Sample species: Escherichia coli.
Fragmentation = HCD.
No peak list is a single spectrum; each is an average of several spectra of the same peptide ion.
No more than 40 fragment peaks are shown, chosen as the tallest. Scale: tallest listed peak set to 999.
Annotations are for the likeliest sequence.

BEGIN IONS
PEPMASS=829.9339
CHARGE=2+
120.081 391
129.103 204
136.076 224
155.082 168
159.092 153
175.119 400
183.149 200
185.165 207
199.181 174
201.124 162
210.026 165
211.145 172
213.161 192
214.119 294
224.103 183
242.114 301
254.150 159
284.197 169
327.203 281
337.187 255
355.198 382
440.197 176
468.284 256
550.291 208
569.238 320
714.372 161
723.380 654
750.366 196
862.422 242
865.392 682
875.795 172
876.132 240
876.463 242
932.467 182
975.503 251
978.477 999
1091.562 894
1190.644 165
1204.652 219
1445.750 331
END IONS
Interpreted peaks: 175.119: y1 +R | 550.291: y4 +MML | 750.366: y6 +AE | 865.392: y7 +S(fo) | 978.477: y8 +L | 1091.562: y9 +I | 1204.652: y10 +I | 1445.750: y13 +PGS | 723.380: y13++ | 214.119: b2 +VN | 714.372: y13-H2O++ | 155.082: PG internal | 201.124: SI internal | 224.103: PGS-H2O internal | 242.114: PGS internal | 355.198: PGSI internal | 468.284: PGSII internal
Likeliest peptide: VNPGSIILS(fo)AEMMLR
Reliability: very high
Molecular formula: C71H123N19O22S2
Calculated monoisotopic mass: 1657.8531 Da
Intensity explained: 57%
Protein: Isocitrate dehydrogenase [NADP] (icd, P08200)